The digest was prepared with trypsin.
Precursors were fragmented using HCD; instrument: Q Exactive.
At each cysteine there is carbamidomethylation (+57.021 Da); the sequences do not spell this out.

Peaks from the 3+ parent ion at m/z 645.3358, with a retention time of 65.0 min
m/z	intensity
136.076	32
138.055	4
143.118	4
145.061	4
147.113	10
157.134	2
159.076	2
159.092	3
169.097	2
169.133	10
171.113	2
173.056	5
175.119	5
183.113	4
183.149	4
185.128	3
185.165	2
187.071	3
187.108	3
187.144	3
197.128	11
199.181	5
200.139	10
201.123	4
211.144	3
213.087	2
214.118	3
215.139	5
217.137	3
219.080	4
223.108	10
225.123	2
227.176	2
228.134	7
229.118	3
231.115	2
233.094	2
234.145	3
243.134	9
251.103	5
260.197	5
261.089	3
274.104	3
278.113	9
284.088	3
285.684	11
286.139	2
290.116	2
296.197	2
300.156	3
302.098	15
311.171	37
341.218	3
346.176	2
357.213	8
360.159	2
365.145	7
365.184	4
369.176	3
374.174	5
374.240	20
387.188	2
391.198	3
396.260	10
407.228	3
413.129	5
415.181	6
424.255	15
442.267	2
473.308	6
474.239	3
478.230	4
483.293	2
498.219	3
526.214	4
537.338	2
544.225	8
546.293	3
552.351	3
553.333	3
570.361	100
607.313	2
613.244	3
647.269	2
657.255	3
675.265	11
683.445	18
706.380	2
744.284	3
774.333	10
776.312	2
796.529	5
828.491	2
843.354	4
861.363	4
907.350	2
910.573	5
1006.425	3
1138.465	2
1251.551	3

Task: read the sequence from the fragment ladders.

Given a precursor m/z of 645.3358 and a charge of 3+, the neutral mass equals 1932.986 Da.

The y ladder begins at 19.018 (water plus a proton) and is read from the C-terminus:
y1 147.113: +128.095 = K
y2 260.197: +113.084 = L/I
y3 374.240: +114.043 = N
y4 473.308: +99.068 = V
y5 570.361: +97.053 = P
y6 683.445: +113.084 = L/I
y7 796.529: +113.084 = L/I
y8 910.573: +114.044 = N
Last y ion to MH+: 1023.42 = a stretch that the mass alone does not identify

b series, read from the N-terminus, starting from a proton (1.007):
b2 173.056: +172.049 = a gap, perhaps D + G
b3 302.098: +129.042 = E
b4 415.181: +113.083 = L/I
b5 544.225: +129.044 = E
b6 675.265: +131.040 = M
b7 774.333: +99.068 = V
b8 861.363: +87.030 = S
b10 1138.465: +277.102 = a gap, perhaps N + Y
b11 1251.551: +113.086 = L/I

From b 861.363, y 910.573 and the neutral mass: 163.06 = Y

Reading, N- to C-terminus: (172.049 Da)ELEMVSYNLLPVNLK (unresolved stretches are given as masses). Any L could be I.

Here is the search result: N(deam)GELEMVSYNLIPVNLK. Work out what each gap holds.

N(deam)G accounts for the 172.049 gap (calc. 172.048).
The peptide's calculated mass is 1932.987 Da.

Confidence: 99%
Annotated peaks: 136.076 [Y immonium], 145.061 [a2], 147.113 [y1], 159.076 [internal GE-CO], 169.097 [internal VS-H2O], 169.133 [internal PV-CO], 173.056 [b2], 183.149 [internal IP-CO], 187.071 [internal GE], 187.108 [internal VS], 197.128 [internal PV], 199.181 [internal LI-CO], 200.139 [internal NL-CO], 211.144 [internal IP], 214.118 [internal VN], 215.139 [internal EL-CO], 223.108 [internal SY-CO], 225.123 [internal EL-H2O], 227.176 [internal LI], 228.134 [internal NL], 231.115 [internal MV], 233.094 [internal EM-CO], 243.134 [internal EL], 251.103 [internal SY], 260.197 [y2], 261.089 [internal EM], 274.104 [a3], 278.113 [internal YN], 284.088 [b3-H2O], 285.684 [y5^2], 300.156 [internal GEL], 302.098 [b3], 311.171 [internal PVN], 341.218 [internal NLI], 357.213 [y3-NH3], 360.159 [internal EMV], 365.145 [internal SYN], 374.174 [internal LEM], 374.240 [y3], 387.188 [a4], 391.198 [internal YNL], 415.181 [b4], 424.255 [internal IPVN], 473.308 [y4], 478.230 [internal SYNL], 526.214 [b5-H2O], 544.225 [b5], 553.333 [y5-NH3], 570.361 [y5], 647.269 [a6], 657.255 [b6-H2O], 675.265 [b6], 683.445 [y6], 774.333 [b7], 796.529 [y7], 843.354 [b8-H2O], 861.363 [b8], 910.573 [y8], 1006.425 [b9-H2O], 1138.465 [b10], 1251.551 [b11]